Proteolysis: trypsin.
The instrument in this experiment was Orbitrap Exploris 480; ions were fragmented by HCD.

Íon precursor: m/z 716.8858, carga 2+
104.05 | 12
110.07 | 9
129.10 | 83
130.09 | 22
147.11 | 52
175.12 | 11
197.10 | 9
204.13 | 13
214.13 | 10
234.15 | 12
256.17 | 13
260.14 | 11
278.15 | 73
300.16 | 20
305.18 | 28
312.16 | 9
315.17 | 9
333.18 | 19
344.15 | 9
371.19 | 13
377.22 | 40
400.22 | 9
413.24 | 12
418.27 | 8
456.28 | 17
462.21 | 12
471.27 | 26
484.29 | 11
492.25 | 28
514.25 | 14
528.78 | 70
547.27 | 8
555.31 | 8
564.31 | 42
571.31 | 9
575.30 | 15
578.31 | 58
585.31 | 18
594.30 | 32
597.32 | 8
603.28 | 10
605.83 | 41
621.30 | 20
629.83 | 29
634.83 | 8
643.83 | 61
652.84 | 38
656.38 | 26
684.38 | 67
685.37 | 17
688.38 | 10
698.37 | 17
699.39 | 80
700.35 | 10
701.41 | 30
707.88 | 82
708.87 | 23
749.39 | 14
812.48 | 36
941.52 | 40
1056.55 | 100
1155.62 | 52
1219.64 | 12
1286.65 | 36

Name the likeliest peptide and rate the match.
GRLGSNVKEDVMK
ID confidence: 0.99

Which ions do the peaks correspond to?
imm(M) = 104.05; y1-H2O = 129.10; y1-NH3 = 130.09; y1 = 147.11; b2-NH3 = 197.10; b2 = 214.13; y2-H2O = 260.14; y2 = 278.15; int. EDV = 344.15; y3 = 377.22; b5 = 471.27; y4 = 492.25; b10 2+ = 528.78; b11 2+ = 578.31; b6 = 585.31; y5-H2O = 603.28; y5 = 621.30; b12-H2O 2+ = 634.83; b12 2+ = 643.83; a7 = 656.38; b7 = 684.38; y12 2+ = 688.38; precursor-H2O 2+ = 707.88; y6 = 749.39; b8 = 812.48; b9 = 941.52; b10 = 1056.55; b11 = 1155.62; y11 = 1219.64; b12 = 1286.65

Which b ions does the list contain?
b2, b5, b6, b7, b8, b9, b10, b11 and b12.